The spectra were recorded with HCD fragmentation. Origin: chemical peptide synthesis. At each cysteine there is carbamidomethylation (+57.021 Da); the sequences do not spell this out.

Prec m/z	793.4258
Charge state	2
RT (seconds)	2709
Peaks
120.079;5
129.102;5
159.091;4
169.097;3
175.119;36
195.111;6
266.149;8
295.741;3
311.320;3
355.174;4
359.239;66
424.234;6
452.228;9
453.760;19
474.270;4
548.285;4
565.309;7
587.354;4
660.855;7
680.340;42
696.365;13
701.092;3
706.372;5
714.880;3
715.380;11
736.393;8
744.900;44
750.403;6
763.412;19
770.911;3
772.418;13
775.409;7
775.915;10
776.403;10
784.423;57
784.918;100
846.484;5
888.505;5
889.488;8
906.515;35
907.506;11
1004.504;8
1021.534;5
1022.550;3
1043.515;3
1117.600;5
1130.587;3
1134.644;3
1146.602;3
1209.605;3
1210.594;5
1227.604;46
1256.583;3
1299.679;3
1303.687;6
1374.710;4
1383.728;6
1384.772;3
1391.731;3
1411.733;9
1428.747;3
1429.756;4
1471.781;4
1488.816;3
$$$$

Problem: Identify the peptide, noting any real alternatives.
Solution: PPAWIDYRLDALR
P(correct): 99%
Other candidates: n/a

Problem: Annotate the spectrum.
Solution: 159.091 [imm(W)], 169.097 [internal PA], 175.119 [y1+], 195.111 [b2+], 266.149 [b3+], 355.174 [internal PAW], 359.239 [y3+], 424.234 [a4+], 452.228 [b4+], 453.760 [y7++], 474.270 [y4+], 548.285 [b9-NH3++], 565.309 [b5+], 587.354 [y5+], 660.855 [y10++], 680.340 [b6+], 706.372 [b12++], 736.393 [y12-NH3++], 744.900 [y12++], 784.423 [p-H2O++], 784.918 [p-NH3++], 888.505 [y7-H2O+], 889.488 [y7-NH3+], 906.515 [y7+], 1004.504 [y8-NH3+], 1021.534 [y8+], 1117.600 [y9-NH3+], 1209.605 [b10-H2O+], 1210.594 [b10-NH3+], 1227.604 [b10+], 1303.687 [y10-NH3+], 1374.710 [y11-NH3+], 1391.731 [y11+], 1411.733 [b12+], 1471.781 [y12-NH3+]

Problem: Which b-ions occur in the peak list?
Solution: b2, b3, b4, b5, b6, b10 and b12.

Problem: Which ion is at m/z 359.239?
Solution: m/z 359.239 is y3+: the last 3 residues (ALR), charge 1+.

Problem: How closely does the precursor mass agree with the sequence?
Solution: Against the calculated m/z of 793.4279, the error is -2.7 ppm.